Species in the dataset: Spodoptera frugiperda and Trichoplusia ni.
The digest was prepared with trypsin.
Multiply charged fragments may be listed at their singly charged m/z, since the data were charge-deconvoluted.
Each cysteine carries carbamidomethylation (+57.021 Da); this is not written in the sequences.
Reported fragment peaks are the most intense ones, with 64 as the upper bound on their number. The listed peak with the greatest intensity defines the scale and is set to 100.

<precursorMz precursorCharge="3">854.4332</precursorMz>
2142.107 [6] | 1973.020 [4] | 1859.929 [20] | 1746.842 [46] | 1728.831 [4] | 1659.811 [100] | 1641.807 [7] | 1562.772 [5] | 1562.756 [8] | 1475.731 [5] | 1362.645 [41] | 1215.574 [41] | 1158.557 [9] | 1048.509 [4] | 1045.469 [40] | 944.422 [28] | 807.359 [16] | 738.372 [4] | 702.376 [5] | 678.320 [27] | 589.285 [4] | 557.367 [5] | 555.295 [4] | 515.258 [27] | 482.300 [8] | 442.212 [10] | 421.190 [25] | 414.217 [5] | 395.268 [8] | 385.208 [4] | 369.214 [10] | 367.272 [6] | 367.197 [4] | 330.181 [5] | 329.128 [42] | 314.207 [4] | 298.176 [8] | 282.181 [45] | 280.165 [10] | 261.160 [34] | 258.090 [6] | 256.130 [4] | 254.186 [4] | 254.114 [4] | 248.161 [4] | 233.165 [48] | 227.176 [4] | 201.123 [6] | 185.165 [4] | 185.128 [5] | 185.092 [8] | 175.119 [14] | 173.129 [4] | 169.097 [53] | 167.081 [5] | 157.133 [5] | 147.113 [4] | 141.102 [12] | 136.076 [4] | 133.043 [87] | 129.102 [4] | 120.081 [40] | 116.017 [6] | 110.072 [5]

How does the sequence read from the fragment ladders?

Charge 3+ and m/z 854.4332 put the neutral mass of the precursor at 2560.278 Da.

y ions in order from the C-terminus, measured from water plus a proton (19.018):
y1 175.119: +156.101 = R
y? 515.258: +340.139 = an unassigned stretch
y? 678.320: +163.062 = Y
y? 807.359: +129.039 = E
y? 944.422: +137.063 = H
y? 1045.469: +101.047 = T
y? 1158.557: +113.088 = L/I
y? 1215.574: +57.017 = G
y? 1362.645: +147.071 = F
y? 1475.731: +113.086 = L/I
y? 1562.756: +87.025 = S
y? 1659.811: +97.055 = P
y? 1746.842: +87.031 = S
y? 1859.929: +113.087 = L/I
y? 1973.020: +113.091 = L/I
Gap between the last y ion and the whole peptide (MH+): 588.27 = an unassigned stretch

In the b series, reading runs from the N-terminus and begins at a proton (1.007):
b2 261.160: +260.153 = a gap (could be F + L/I, in either order)
b3 421.190: +160.030 = C(+57.02)
b5 589.285: +168.095 = a gap (could be A + P, in either order)

Combined: [gap 260.153]C[gap 168.095]LLSPSLFGLTHEY[gap 340.139]R. These steps give only the mass of each gap. L is written for L/I.

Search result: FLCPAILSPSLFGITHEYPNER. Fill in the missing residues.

260.153: FL, 260.152 by calculation
168.095: PA, 168.090 by calculation
340.139: PNE, 340.138 by calculation
Peptide mass: 2560.278 Da (calculated).

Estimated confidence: almost certain
Fragment ions: 1659.811 y14+ | 133.043 immonium C(cam) | 169.097 internal PA | 233.165 a2+ | 1746.842 y15+ | 282.181 internal PAI | 329.128 internal CPA | 1215.574 y10+ | 1362.645 y11+ | 1045.469 y8+ | 120.081 immonium F | 261.160 b2+ | 944.422 y7+ | 678.320 y5+ | 515.258 y4+ | 421.190 b3+ | 1859.929 y16+ | 807.359 y6+ | 175.119 y1+ | 141.102 internal PA-CO | 280.165 internal LSP-H2O | 442.212 internal LCPA | 1158.557 y9+ | 1562.756 y13+ | 185.092 internal SP | 395.268 internal PAIL | 482.300 internal PAILS | 298.176 internal LSP | 1641.807 y14-H2O+ | 258.090 internal CP | 201.123 internal LS | 110.072 immonium H | 167.081 internal SP-H2O | 1475.731 y12+ | 185.128 internal AI | 157.133 internal AI-CO | 1973.020 y17+ | 136.076 immonium Y | 589.285 b5+ | 738.372 y12++ | 227.176 internal IL | 173.129 internal LS-CO | 314.207 internal ILS | 1728.831 y15-H2O+ | 385.208 internal LSPS